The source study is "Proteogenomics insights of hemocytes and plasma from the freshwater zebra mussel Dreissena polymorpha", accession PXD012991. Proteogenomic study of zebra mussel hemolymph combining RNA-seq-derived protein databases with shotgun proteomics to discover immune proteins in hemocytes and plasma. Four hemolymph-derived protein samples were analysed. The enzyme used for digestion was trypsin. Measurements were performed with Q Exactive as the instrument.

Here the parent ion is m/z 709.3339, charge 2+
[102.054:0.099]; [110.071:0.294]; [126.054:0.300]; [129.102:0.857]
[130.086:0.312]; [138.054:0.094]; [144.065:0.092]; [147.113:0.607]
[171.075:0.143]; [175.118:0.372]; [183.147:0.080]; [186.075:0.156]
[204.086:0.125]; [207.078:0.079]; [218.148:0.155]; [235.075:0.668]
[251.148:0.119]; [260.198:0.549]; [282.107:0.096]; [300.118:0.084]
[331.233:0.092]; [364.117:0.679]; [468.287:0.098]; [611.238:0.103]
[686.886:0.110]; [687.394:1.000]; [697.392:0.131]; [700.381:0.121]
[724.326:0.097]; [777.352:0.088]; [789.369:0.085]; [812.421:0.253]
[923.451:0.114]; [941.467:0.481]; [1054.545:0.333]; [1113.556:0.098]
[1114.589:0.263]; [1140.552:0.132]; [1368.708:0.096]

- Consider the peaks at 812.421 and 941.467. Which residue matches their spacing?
  The gap equals 129.046 and corresponds to glutamate (E), which has a residue mass of 129.043.

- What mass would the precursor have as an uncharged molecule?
  1416.653 Da, i.e. (m/z − 1.00728) × 2.

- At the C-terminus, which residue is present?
  Lysine (K).

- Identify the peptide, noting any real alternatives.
  M(ox)SEIEDQTHLAK [near certain, 99%]

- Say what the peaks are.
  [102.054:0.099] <Imm-E>; [110.071:0.294] <Imm-H>; [126.054:0.300] <?>; [129.102:0.857] <y1-H2O>
[130.086:0.312] <y1-NH3>; [138.054:0.094] <?>; [144.065:0.092] <?>; [147.113:0.607] <y1>
[171.075:0.143] <b2-CH4SO>; [175.118:0.372] <?>; [183.147:0.080] <?>; [186.075:0.156] <?>
[204.086:0.125] <?>; [207.078:0.079] <a2>; [218.148:0.155] <y2>; [235.075:0.668] <b2>
[251.148:0.119] <int(HL)>; [260.198:0.549] <?>; [282.107:0.096] <?>; [300.118:0.084] <b3-CH4SO>
[331.233:0.092] <y3>; [364.117:0.679] <b3>; [468.287:0.098] <y4>; [611.238:0.103] <?>
[686.886:0.110] <?>; [687.394:1.000] <?>; [697.392:0.131] <y6>; [700.381:0.121] <?>
[724.326:0.097] <?>; [777.352:0.088] <?>; [789.369:0.085] <?>; [812.421:0.253] <y7>
[923.451:0.114] <y8-H2O>; [941.467:0.481] <y8>; [1054.545:0.333] <y9>; [1113.556:0.098] <?>
[1114.589:0.263] <?>; [1140.552:0.132] <?>; [1368.708:0.096] <?>

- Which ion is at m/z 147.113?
  The peak at m/z 147.113 is assigned to y1, which represents the last residue (K), charge 1+.

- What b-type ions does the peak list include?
  b2 and b3.